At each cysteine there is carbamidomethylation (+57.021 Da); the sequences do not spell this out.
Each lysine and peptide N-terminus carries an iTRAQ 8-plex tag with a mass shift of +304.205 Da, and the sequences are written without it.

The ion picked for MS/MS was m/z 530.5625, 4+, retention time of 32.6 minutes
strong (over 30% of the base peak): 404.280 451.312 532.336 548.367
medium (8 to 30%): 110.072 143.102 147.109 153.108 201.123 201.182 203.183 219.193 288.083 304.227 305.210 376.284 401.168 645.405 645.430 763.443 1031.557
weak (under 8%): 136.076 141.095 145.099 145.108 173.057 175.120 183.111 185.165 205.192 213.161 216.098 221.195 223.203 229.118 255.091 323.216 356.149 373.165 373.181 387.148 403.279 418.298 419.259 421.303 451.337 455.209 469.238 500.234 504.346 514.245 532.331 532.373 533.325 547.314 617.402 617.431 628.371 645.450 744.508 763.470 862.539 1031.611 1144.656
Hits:
  VQIVGDDLLVTNPK (firm)
Modifications: only the fixed ones
Molecular formula: C81[13C]14H163N23[15N]2O28
Calculated mass: 2118.2510 Da
Cleavages seen: 9 of 13
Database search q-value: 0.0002
Neutral mass: 2118.221 Da
Peak assignments: int(VT-H2O) = 183.111, int(IV-CO) = 185.165, int(VT) = 201.123, int(IV) = 213.161, int(TN) = 216.098, int(DL) = 229.118, int(GDD) = 288.083, whole tag = 305.210, a1 = 376.284, int(VGDD) = 387.148, int(GDDL) = 401.168, b1 = 404.280, y1 = 451.312, a2 = 504.346, b2 = 532.336, y2 = 548.367, a3 = 617.431, b3 = 645.430, y4 = 763.470, y5 = 862.539, b7 = 1031.557, b8 = 1144.656

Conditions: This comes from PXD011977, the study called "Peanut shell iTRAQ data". Sample species: Arachis hypogaea. The sample: run type: fraction series; material: shell; extract: high-pH reversed-phase peptide fraction; itraq channels: mixed treatment conditions. The peptides come from proteins digested with trypsin. The experiment used TripleTOF 5600 as its mass spectrometer.